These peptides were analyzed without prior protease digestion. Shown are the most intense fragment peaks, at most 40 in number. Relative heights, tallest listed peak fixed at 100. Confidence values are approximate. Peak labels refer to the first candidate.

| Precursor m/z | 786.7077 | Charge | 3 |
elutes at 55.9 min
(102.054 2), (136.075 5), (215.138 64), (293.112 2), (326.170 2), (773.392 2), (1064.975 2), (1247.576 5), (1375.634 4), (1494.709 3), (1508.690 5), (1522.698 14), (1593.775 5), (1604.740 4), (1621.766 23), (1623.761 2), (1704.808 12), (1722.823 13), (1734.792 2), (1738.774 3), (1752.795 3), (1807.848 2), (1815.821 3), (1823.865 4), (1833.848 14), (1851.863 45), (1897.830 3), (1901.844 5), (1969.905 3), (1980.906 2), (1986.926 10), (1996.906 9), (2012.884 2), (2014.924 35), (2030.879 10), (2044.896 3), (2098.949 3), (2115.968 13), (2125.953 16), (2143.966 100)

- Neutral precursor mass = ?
  The value is 2357.101 Da, the product of (m/z − 1.00728) and 3.

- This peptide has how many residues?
  Number of residues: 19.

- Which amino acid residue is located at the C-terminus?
  V, valine.

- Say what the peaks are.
  * 215.138 = y2 +PV
* 326.170 = b3 +LPD
* 773.392 = b6 +QYR
* 1247.576 = b10
* 1375.634 = b11 +Q
* 1522.698 = b12 +F
* 1621.766 = b13 +V
* 1722.823 = b14 +T
* 1851.863 = b15 +E
* 2014.924 = b16 +Y
* 2143.966 = b17 +E
* 1604.740 = b13-NH3
* 1704.808 = b14-H2O
* 1833.848 = b15-H2O
* 1996.906 = b16-H2O
* 2125.953 = b17-H2O
* 1494.709 = a12
* 1593.775 = a13
* 1823.865 = a15
* 1986.926 = a16
* 2115.968 = a17
* 293.112 = internal-EY
* 102.054 = Imm-E
* 136.075 = Imm-Y

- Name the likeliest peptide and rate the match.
  LPDQYRKQCDQFVTEYEPV [0.99]